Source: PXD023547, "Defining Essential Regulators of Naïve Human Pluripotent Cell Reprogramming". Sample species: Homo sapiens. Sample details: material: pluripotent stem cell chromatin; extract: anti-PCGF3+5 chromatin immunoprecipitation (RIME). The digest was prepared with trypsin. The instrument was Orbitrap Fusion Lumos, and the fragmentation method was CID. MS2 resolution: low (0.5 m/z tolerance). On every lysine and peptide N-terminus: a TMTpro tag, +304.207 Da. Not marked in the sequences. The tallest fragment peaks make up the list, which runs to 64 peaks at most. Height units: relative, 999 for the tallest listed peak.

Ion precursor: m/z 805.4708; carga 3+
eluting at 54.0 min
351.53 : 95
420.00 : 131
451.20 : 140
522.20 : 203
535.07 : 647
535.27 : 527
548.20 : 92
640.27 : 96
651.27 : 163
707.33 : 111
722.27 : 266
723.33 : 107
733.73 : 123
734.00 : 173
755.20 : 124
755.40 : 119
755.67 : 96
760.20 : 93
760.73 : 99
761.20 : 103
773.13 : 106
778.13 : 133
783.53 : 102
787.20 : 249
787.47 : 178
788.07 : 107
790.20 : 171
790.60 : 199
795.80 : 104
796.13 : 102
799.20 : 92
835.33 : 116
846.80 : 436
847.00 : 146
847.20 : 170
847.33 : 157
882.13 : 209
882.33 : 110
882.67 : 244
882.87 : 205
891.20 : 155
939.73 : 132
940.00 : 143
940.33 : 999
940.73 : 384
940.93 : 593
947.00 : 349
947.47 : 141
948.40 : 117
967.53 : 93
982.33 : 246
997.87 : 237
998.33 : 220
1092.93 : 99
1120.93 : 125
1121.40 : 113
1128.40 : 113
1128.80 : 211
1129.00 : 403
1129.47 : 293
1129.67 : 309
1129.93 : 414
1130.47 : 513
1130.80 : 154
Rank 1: DDPSVSKEILAEAK, 0.99
Elemental formula: C88[13C]21H183N19[15N]6O34
Error: +0.8 ppm
Matched intensity: 34%
Protein's organism: Staphylococcus aureus
Residues the ladder does not order: P3-S6, K7-E8
Ion assignments: 420.00 (b1), 451.20 (y1), 522.20 (y2), 535.07 (b2), 651.27 (y3), 722.27 (y4), 723.33 (y4 13C), 734.00 (b8++), 755.40 (y8++), 835.33 (y5), 846.80 (b10++), 882.67 (b11++), 940.33 (y12++), 947.00 (b12++), 982.33 (b13++), 997.87 (y13++)